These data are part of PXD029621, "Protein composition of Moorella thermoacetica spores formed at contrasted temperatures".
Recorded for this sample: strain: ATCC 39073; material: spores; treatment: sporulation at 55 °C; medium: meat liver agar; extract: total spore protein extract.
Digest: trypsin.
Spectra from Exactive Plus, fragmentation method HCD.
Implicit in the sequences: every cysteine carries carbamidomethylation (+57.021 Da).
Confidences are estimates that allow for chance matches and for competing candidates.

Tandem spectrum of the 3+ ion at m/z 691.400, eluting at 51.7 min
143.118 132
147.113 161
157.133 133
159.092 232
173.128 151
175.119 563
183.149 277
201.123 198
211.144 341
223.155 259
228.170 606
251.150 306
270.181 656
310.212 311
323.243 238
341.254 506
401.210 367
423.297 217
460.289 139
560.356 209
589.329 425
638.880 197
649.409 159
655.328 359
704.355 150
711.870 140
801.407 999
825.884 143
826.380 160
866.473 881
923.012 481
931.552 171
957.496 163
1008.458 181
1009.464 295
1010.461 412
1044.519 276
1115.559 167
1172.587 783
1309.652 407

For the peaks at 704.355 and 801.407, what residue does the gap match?
The step is 97.052; proline (P) has residue mass 97.053 and matches it.

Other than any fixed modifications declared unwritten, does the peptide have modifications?
No, none to report.

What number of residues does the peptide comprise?
Residue count: 20.

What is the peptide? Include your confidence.
VKLPLVLHGASGVPDEAITR
Confidence in the match: confident, 99%

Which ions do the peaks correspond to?
175.119 y1 | 460.289 y4 | 589.329 y5 | 704.355 y6 | 801.407 y7 | 401.210 y7++ | 957.496 y9 | 1044.519 y10 | 1115.559 y11 | 1172.587 y12 | 1309.652 y13 | 655.328 y13++ | 711.870 y14++ | 866.473 y17++ | 923.012 y18++ | 228.170 b2 | 341.254 b3 | 211.144 b2-NH3 | 323.243 b3-H2O | 223.155 internal LH-CO | 251.150 internal LH | 310.212 internal PLV | 423.297 internal LPLV | 560.356 internal PLVLH